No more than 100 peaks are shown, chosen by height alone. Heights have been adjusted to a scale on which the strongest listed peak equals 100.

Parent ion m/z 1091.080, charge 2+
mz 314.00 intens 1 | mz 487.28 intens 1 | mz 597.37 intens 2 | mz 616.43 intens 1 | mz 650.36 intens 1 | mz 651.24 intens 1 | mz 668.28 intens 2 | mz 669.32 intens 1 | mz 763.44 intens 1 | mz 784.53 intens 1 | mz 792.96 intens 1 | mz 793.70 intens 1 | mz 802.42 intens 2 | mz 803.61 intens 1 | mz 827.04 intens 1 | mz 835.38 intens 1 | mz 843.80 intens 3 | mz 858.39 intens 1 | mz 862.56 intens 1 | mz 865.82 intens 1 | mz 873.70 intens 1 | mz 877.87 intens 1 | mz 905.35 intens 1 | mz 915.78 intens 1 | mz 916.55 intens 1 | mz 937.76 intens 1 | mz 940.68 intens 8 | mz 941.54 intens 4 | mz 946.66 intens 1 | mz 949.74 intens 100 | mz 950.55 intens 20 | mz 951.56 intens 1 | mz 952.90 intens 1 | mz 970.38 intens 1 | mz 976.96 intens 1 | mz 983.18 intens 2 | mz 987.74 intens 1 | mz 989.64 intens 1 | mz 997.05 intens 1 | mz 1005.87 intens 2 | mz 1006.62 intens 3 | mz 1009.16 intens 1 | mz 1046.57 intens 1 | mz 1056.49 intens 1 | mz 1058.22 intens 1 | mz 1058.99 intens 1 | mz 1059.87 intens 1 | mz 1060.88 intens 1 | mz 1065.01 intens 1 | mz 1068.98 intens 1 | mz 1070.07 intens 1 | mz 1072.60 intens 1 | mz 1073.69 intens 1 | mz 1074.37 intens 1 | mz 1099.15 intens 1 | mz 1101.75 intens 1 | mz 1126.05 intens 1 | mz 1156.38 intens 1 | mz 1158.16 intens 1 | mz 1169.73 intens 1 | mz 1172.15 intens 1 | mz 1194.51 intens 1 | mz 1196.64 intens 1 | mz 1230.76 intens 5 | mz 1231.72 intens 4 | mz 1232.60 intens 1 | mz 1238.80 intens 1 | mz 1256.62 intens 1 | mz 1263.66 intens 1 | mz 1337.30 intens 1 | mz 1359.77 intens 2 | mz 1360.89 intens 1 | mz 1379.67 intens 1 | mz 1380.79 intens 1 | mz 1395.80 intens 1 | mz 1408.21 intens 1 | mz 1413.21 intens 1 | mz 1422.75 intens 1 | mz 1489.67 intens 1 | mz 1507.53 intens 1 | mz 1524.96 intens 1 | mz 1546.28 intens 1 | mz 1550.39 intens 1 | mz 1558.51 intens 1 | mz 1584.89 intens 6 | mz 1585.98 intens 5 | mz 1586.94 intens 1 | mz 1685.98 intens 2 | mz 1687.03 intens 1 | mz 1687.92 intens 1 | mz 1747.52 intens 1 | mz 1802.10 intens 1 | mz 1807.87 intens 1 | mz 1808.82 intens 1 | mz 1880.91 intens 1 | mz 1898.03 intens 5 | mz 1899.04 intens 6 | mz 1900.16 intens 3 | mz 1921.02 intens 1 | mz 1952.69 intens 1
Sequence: [Carbamidomethyl]-ILPDTPQEPFALWEILNK
Confidence in the match: about even, 40%
Peak identities:
y14++ 843.80
y16-H2O++ 940.68
y16++ 949.74
y10 1230.76
y10 isotope 1231.72
y13 1584.89
y13 isotope 1585.98
y16 1898.03
y16 isotope 1899.04

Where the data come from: The sample was obtained from Homo sapiens. Protease used: trypsin. Acquisition details: instrument LTQ Orbitrap Velos, fragmentation CID. Fragment masses are of low resolution, good to about 0.5 m/z.